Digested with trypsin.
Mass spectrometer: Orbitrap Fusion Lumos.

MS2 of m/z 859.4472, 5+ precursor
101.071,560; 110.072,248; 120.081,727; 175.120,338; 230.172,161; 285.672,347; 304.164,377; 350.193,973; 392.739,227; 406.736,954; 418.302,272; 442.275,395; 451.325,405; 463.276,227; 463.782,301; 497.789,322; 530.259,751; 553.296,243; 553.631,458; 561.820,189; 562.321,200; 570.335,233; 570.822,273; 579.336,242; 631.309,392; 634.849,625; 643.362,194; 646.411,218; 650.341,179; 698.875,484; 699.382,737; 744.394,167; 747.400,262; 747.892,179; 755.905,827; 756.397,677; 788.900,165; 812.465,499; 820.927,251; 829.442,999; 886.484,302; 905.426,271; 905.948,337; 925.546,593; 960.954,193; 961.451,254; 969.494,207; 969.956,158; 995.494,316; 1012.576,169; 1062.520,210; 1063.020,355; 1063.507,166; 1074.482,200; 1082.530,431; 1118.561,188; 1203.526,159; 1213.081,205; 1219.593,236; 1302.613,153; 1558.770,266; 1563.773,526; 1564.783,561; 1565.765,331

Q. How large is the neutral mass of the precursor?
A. 4292.200 Da, where the mass equals 5 times (m/z − 1.00728).

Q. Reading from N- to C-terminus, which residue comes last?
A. R, arginine.

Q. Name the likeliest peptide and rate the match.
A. [+304.2071]-HQELLSQQQNFIVATQSVQSFLDQHSHNLTPEER - strong

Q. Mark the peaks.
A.
m/z 829.44: b11^2+
m/z 350.19: b3^2+
m/z 406.74: b4^2+
m/z 755.91: b10^2+
m/z 530.26: y4
m/z 699.38: b3
m/z 120.08: Imm-F
m/z 634.85: b8^2+
m/z 925.55: b5
m/z 101.07: Imm-Q
m/z 812.47: b4
m/z 698.88: b9^2+
m/z 1082.53: y9
m/z 442.28: b1
m/z 631.31: y5
m/z 304.16: y2
m/z 1063.02: y18^2+ isotope
m/z 285.67: b2^2+
m/z 175.12: y1
m/z 497.79: b6-18^2+
m/z 995.49: y8
m/z 570.82: b7^2+
m/z 905.43: y15^2+
m/z 747.40: b10-17^2+
m/z 961.45: y16-17^2+ isotope
m/z 820.93: b11-17^2+
m/z 110.07: Imm-H
m/z 1219.59: y10
m/z 570.34: b2
m/z 463.28: b5^2+
m/z 1062.52: y18^2+
m/z 562.32: b7-18^2+ isotope
m/z 960.95: y16-17^2+
m/z 561.82: b7-18^2+
m/z 1012.58: b6
m/z 744.39: y6